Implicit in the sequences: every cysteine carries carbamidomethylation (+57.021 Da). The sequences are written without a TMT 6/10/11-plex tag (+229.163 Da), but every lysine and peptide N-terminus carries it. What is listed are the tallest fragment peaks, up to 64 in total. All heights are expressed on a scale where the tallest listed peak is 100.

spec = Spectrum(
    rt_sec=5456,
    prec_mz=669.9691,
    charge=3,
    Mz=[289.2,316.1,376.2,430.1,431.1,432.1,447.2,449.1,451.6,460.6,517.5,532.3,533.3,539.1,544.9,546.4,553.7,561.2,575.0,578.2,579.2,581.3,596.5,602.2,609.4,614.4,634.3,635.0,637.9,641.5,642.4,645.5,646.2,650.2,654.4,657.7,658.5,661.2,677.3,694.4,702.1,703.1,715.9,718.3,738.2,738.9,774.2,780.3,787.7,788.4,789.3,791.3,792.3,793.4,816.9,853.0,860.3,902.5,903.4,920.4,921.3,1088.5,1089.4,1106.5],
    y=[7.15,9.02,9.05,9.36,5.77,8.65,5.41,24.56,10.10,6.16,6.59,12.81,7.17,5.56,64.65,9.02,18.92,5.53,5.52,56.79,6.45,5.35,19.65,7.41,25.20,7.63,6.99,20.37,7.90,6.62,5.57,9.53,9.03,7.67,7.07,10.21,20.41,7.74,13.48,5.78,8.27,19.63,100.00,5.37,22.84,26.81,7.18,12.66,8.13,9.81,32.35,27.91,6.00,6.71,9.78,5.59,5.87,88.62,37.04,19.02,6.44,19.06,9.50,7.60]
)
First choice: DEEDALWENVECNR (prob. 99%)
Theoretical neutral mass: 2006.8843 Da
Error: +0.6 ppm
Matched intensity: 64%
Bonds covered: 10 of 13
Protein's organism: Homo sapiens
Residues whose order the peaks leave open: D1-E3, N13-R14
Fragment ions:
y2 289.2
y3-NH3 432.1
y3 449.1
y7 2+ 460.6
b7 2+ 544.9
y8 2+ 553.7
y4-NH3 561.2
y4 578.2
y4 M+1 579.2
b8 2+ 609.4
y10 2+ 646.2
y5 677.3
y11 2+ 703.1
b10 2+ 715.9
b4 718.3
b11 2+ 780.3
b5 789.3
y6 791.3
y6 M+1 792.3
b12 2+ 860.3
b6 902.5
b6 M+1 903.4
y7 920.4
y7 M+1 921.3
b7 1088.5
b7 M+1 1089.4
y8 1106.5

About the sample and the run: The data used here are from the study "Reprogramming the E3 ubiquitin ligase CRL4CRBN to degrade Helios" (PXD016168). The sample under study is from Homo sapiens. Recorded for this sample: run type: fraction series; strain: Jurkat; material: cells; health: T-cell acute lymphoblastic leukemia cell line; time: 4 hours; tmt channels: vehicle (DMSO) x3, ALV1 1 µM, ALV2 1 µM; fraction: 1. The peptides result from digestion with trypsin. Fragmentation: CID; instrument: Orbitrap Fusion Lumos. Fragment m/z values are accurate only to about 0.5.